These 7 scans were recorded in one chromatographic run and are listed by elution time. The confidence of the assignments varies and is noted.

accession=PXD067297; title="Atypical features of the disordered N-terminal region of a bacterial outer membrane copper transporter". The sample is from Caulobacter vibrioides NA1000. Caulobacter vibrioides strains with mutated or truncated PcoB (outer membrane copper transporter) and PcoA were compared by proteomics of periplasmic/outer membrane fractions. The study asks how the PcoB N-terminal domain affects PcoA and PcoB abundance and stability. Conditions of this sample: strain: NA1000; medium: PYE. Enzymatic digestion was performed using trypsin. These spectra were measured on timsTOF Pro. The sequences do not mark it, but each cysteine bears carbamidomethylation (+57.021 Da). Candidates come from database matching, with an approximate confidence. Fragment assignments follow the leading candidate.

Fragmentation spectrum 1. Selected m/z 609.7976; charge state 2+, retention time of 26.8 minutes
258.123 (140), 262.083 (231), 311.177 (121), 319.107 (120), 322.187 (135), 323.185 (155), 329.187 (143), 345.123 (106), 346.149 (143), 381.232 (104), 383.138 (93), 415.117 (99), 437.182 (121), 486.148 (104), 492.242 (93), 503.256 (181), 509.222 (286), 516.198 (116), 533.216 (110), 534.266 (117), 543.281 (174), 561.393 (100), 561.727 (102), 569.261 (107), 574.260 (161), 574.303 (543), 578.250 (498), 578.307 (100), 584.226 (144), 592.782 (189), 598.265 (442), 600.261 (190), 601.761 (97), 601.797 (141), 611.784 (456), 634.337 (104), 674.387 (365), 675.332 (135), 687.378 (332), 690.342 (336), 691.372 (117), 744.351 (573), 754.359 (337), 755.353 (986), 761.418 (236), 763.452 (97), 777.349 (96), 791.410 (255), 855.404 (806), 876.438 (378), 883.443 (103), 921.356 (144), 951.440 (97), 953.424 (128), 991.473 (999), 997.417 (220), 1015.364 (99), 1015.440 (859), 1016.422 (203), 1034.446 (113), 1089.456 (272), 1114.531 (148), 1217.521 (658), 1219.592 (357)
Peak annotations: 329.187 is y6-NH3(2+), 674.387 is y6, 761.418 is y7, 876.438 is y8, 991.473 is y9
Putative IDs: {"NLDDSVELGTR": "70%"}
Neutral mass: 1217.581 Da
Likely also present: TTCTGVEM[+15.9949]FR/2 at m/z 609.26, with 322.187 is y2, 598.265 is y4, 754.359 is y6, 855.404 is y7, 1015.440 is y8

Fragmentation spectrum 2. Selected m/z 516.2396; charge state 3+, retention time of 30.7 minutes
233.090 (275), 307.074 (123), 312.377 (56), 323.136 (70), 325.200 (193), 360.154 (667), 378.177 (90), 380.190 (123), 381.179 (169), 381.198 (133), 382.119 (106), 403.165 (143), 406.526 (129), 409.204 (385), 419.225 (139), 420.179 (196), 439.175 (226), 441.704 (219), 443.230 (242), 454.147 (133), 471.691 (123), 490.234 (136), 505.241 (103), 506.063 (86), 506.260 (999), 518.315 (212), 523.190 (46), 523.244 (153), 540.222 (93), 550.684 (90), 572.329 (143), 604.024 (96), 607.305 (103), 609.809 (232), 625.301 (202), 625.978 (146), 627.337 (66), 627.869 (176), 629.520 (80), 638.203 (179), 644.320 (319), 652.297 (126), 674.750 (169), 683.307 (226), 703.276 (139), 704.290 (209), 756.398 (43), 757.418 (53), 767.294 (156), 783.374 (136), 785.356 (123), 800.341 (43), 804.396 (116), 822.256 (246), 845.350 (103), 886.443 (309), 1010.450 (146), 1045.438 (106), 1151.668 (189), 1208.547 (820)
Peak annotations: none made
Putative IDs: unknown
Neutral mass: 1545.697 Da

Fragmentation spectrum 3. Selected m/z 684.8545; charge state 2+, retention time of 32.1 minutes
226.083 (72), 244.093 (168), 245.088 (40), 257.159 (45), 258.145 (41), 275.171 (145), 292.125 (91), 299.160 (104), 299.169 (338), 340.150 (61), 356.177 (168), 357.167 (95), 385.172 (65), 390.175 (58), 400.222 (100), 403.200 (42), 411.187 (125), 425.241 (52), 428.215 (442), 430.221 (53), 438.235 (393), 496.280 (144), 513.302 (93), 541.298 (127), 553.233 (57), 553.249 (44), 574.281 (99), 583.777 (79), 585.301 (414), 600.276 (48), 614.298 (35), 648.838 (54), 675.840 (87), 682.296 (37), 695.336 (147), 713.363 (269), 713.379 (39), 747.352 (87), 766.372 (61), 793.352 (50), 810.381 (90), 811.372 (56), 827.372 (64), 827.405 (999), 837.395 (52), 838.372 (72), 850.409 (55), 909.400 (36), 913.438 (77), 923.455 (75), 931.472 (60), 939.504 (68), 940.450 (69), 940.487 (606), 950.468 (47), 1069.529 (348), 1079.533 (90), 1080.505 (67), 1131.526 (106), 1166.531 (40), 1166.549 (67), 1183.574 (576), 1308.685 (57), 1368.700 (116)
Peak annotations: none made
Putative IDs: unidentified
Neutral mass: 1367.694 Da
Seems to contain ions of: ALNEINQFYQK/2 at m/z 684.35, with 275.171 is y2, 299.169 is b3, 428.215 is b4, 438.235 is y3, 541.298 is b5, 585.301 is y4, 713.363 is y5, 827.405 is y6, 940.487 is y7, 1069.529 is y8, 1183.574 is y9

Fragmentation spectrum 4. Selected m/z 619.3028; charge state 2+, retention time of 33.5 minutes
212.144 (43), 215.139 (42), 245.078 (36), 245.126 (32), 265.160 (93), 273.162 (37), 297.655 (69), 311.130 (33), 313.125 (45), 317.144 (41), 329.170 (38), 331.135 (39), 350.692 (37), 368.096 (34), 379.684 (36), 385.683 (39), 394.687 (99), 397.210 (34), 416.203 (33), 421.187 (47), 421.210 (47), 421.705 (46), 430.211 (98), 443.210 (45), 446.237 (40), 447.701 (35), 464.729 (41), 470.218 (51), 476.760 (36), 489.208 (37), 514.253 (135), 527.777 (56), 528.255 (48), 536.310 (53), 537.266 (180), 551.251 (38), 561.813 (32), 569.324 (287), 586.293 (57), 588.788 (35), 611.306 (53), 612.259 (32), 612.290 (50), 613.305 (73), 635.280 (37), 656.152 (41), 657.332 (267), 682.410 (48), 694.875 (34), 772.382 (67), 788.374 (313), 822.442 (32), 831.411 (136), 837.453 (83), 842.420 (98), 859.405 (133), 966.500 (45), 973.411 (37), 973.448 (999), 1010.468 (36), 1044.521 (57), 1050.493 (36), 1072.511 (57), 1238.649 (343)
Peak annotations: none made
Putative IDs: none found
Neutral mass: 1236.591 Da

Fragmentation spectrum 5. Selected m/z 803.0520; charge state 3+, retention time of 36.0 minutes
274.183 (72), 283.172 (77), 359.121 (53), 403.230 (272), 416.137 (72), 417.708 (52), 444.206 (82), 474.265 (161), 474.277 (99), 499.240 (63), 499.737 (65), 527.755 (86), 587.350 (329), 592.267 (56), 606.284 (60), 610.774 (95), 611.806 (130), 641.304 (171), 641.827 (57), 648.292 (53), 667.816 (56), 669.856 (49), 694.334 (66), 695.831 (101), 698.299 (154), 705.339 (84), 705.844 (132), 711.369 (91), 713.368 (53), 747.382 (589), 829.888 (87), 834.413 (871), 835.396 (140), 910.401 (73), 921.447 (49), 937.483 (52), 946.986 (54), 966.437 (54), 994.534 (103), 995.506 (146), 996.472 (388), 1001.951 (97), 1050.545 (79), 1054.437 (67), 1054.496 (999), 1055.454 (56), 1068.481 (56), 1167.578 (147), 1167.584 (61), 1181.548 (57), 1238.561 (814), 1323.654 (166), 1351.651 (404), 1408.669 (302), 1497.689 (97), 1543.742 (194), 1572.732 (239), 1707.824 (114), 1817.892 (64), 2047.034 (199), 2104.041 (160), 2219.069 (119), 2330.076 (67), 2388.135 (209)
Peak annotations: none made
Putative IDs: {"QVDPEFDSIETLYGVGYRYR": "30%", "GFGFIQPSDGSADAFVHISAVER": "15%"}
Different peptides fit this precursor.
Neutral mass: 2406.134 Da
Likely also present: DADGGPGKPISEGGLGYSCLAEVR/3 at m/z 802.38, with 359.121 is b4, 403.230 is y3, 474.265 is y4, 587.350 is y5, 747.382 is y6, 834.413 is y7, 1054.496 is y9, 1167.584 is y10, 1181.548 is b13, 1238.561 is b14, 1351.651 is b15, 1408.669 is b16, 2047.034 is y20, 2104.041 is y21, 2219.069 is y22

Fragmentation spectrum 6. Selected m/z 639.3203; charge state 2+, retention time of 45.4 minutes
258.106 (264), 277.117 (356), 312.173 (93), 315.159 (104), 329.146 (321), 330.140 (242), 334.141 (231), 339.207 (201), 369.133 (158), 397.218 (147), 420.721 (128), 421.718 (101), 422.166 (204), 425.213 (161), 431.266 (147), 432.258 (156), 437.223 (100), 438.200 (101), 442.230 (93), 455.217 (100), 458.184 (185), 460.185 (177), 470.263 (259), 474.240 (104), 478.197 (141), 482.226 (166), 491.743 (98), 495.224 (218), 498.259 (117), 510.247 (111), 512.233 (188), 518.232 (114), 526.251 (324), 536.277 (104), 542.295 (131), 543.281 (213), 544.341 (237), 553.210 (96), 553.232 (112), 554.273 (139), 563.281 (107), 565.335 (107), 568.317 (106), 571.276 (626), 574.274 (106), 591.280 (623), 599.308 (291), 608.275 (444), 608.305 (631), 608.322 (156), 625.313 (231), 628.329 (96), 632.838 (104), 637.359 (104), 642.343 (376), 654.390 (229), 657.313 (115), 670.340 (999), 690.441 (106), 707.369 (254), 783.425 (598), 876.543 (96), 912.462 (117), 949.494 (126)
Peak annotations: none made
Putative IDs: no reliable match
Neutral mass: 1276.626 Da

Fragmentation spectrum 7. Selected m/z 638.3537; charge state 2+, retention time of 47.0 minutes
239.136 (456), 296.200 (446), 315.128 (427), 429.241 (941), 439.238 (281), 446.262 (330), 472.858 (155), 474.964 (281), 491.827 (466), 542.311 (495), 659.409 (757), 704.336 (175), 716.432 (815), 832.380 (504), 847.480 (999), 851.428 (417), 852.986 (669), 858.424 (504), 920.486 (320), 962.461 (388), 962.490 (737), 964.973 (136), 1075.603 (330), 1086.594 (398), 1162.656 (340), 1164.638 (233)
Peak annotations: 296.200 is b3-H2O, 429.241 is b4, 847.480 is y7, 962.490 is y8
Putative IDs: {"LTVDGLEM[+15.9949]LLR": "35%"}
Neutral mass: 1274.693 Da